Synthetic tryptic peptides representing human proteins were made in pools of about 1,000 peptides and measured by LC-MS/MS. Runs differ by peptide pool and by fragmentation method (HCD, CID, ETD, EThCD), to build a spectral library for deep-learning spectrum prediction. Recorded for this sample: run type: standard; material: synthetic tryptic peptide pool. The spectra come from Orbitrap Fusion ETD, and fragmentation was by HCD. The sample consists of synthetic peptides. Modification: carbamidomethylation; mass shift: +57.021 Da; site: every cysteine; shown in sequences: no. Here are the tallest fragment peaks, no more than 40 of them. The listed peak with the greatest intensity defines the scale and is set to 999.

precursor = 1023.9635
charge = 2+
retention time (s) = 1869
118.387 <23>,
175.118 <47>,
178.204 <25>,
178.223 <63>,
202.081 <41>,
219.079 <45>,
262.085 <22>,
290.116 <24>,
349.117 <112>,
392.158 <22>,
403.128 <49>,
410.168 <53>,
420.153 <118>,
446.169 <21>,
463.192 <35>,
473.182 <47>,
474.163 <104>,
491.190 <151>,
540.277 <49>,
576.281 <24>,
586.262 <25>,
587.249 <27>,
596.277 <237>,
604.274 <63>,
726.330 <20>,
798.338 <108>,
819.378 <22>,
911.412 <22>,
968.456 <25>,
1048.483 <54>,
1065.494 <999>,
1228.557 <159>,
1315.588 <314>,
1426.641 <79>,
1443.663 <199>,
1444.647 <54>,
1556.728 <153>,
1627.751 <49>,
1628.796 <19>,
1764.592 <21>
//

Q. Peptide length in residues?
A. Its length is 19 residues.

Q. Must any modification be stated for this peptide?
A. Yes. Present: oxidation on M3.

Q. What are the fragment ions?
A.
175.118 → y1
596.277 → y5
798.338 → y7
911.412 → y8
1065.494 → y10
1228.557 → y11
1315.588 → y12
1556.728 → y14
1627.751 → y15
202.081 → b2
349.117 → b3
420.153 → b4
491.190 → b5
604.274 → b6
403.128 → b4-NH3
473.182 → b5-H2O
474.163 → b5-NH3
540.277 → b6-CH4SO
586.262 → b6-H2O
587.249 → b6-NH3
392.158 → a4
463.192 → a5
576.281 → a6
219.079 → int. M[+15.9949]A
262.085 → int. NM[+15.9949]
290.116 → int. M[+15.9949]AA

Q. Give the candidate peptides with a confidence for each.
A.
- SNM[+15.9949]AALQSYPGLSDSGYNR (confidence 0.99)

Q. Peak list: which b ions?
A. b2, b3, b4, b5 and b6.

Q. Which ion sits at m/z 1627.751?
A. That peak, m/z 1627.751, is y15: the last 15 residues (ALQSYPGLSDSGYNR), charge 1+.

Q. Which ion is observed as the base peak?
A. It is y10 at m/z 1065.494: the last 10 residues (PGLSDSGYNR), charge 1+.